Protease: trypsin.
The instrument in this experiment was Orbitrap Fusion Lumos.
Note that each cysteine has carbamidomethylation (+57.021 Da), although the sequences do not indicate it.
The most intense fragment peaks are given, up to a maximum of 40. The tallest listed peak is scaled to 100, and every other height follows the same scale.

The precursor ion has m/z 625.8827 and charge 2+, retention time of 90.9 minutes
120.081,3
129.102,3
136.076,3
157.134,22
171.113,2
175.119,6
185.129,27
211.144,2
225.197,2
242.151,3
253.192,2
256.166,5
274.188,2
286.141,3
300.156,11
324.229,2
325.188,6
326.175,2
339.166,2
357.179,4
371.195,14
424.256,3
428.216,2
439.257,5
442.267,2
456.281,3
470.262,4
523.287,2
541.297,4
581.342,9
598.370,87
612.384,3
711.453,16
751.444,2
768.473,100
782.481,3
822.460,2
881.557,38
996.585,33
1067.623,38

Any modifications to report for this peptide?
No, there is none to report.

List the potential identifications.
ALANLGLPINVR
Match probability: 0.99

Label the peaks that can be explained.
175.119: y1 +R, 274.188: y2 +V, 598.370: y5 +PIN, 711.453: y6 +L, 768.473: y7 +G, 881.557: y8 +L, 185.129: b2 +AL, 256.166: b3 +A, 581.342: y5-17, 751.444: y7-17, 523.287: b6-17, 157.134: a2, 171.113: int. LG, 211.144: int. LP, 324.229: int. LPI, 325.188: int. PIN, 424.256: int. PINV

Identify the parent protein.
Cytosol aminopeptidase (g.22071, A0A1B6F9Z0, Cuerna arida), residues 338 to 349; number of other genes with the same peptide: 2.

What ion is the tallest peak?
m/z 768.473 = y7; the last 7 residues (GLPINVR), charge 1+.

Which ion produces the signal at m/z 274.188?
m/z 274.188 corresponds to y2, i.e. the last 2 residues (VR), charge 1+.